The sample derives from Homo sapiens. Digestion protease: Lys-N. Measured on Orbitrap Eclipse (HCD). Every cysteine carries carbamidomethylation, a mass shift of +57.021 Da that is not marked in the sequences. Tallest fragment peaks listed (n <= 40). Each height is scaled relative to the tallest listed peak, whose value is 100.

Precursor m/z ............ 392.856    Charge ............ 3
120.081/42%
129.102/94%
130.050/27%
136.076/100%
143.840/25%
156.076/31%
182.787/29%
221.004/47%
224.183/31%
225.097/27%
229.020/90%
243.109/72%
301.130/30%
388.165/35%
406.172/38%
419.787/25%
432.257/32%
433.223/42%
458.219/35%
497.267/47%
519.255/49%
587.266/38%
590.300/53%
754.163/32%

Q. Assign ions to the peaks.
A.
243.109 → y(2)
406.172 → y(3)
519.255 → y(4)
458.219 → b(4)
587.266 → b(5)
225.097 → y(2)-H2O
388.165 → y(3)-H2O
301.130 → int(YH)
136.076 → imm(Y)

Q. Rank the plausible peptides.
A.
- KEEAEALYHS (confidence 99%)